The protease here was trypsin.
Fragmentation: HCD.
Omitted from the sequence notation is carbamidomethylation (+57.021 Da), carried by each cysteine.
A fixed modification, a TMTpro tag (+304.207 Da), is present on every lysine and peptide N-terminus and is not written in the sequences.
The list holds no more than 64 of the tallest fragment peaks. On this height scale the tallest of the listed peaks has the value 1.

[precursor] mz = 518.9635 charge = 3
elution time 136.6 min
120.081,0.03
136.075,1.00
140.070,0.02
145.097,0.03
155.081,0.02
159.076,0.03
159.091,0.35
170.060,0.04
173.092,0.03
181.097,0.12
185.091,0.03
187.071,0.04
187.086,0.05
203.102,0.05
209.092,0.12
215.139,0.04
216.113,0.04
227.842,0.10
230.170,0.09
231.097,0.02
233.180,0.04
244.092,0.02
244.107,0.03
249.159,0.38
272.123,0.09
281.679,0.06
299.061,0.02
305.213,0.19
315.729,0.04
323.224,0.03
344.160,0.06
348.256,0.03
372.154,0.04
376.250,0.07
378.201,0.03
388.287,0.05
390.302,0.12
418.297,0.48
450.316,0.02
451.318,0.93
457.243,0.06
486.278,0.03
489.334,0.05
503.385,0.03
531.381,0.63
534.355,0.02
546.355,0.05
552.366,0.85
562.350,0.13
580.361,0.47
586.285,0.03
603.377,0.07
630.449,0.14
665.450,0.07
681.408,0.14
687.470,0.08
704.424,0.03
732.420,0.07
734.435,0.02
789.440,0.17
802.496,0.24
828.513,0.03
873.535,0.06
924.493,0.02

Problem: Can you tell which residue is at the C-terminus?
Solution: K = lysine.

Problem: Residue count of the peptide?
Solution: 9 residues in total.

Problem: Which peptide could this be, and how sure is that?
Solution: ALGGEGWEK (prob. 99%)

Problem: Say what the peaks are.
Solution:
451.318  y1
580.361  y2
376.250  b1
489.334  b2
546.355  b3
603.377  b4
732.420  b5
789.440  b6
562.350  y2-18
281.679  y2-18(2+)
348.256  a1
704.424  a5
244.092  GGE internal
159.091  imm W
305.213  whole tag
Probably co-isolated: IIVGDATEK/3 at m/z 518.65, with b2 531.381, b3 630.449, y3 681.408, b4 687.470, b5 802.496, b6 873.535, y6 924.493